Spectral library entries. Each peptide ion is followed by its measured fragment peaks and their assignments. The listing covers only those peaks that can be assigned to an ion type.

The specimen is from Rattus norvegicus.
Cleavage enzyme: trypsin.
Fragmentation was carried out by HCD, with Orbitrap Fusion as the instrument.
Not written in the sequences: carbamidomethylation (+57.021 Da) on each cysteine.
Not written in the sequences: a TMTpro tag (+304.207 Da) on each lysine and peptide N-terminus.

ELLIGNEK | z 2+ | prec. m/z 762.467
305.214 33 intact tag
406.262 17 a1+
434.257 93 b1+
451.320 41 y1+
519.346 14 a2+
547.341 82 b2+
562.352 3 y2-H2O+
580.362 17 y2+
632.430 18 a3+
660.425 100 b3+
694.405 14 y3+
745.514 4 a4+
751.426 74 y4+
753.956 5 parent-NH3++
773.508 43 b4+
830.530 11 b5+
864.510 31 y5+
916.577 4 a6+
944.573 11 b6+
977.593 14 y6+
1073.615 9 b7+
1090.678 13 y7+
Probability: 0.99

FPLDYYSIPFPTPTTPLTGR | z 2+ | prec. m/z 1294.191
175.119 5 y1+
183.149 4 internal PL-CO
211.144 4 internal PL
245.128 4 internal PF
305.214 28 intact tag
326.171 11 internal PLD
424.288 49 a1+
452.283 100 b1+
461.239 4 internal YSIP
489.234 4 internal PLDY
526.298 6 y5-NH3+
543.325 14 y5+
634.424 4 a3+
644.373 4 y6+
662.419 9 b3+
777.446 29 b4+
842.473 10 y8+
940.509 9 b5+
1040.573 14 y10+
1103.573 7 b6+
1172.594 5 b7-H2O+
1173.596 6 b7-H2O+ M+1
1190.605 7 b7+
1191.611 8 b7+ M+1
1284.694 38 y12+
1285.695 39 y12+ M+1
1397.780 4 y13+
1484.813 4 y14+
1485.811 6 y14+ M+1
Probability: 0.99

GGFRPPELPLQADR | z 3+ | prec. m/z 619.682
120.081 27 F immonium
158.092 15 y1-NH3+
175.119 100 y1+
305.214 35 intact tag
339.203 11 internal PLQ
361.717 18 b4++
401.730 12 b5-NH3++
419.257 11 b2+
523.291 17 b7++
568.309 16 y10++
579.833 19 b8++
684.901 12 b10++
699.378 34 y6+
705.400 17 b4-NH3+
812.463 17 y7+
1038.557 14 y9+
1135.610 47 y10+
Probability: 0.99